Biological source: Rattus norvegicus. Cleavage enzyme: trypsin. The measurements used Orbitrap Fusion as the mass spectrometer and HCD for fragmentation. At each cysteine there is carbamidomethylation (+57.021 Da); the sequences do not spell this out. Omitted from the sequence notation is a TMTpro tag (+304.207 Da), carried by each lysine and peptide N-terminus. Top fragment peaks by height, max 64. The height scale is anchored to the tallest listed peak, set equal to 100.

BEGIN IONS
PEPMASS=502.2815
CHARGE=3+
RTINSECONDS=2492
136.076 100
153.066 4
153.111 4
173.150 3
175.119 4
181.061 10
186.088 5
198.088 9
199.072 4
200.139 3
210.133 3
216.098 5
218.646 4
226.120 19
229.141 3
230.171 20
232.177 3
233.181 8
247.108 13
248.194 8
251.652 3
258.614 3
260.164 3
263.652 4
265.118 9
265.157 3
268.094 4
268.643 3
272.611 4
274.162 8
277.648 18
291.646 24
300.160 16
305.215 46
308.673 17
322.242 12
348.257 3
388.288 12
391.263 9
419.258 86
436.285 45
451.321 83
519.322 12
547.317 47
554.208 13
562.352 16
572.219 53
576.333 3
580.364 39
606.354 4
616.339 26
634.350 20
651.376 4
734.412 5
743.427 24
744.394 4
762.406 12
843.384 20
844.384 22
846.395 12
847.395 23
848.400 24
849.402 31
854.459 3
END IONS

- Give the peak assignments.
  - 451.32: y1
- 580.36: y2
- 743.43: y3
- 419.26: b1
- 547.32: b2
- 634.35: b3
- 762.41: b4
- 562.35: y2-H2O
- 854.46: y4-NH3
- 616.34: b3-H2O
- 744.39: b4-H2O
- 391.26: a1
- 519.32: a2
- 606.35: a3
- 734.41: a4
- 198.09: int QS-H2O
- 216.10: int QS
- 136.08: imm. Y
- 305.22: cleaved tag

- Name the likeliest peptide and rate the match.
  {"NQSQYEK": "99%"}

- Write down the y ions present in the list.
  y1, y2 and y3.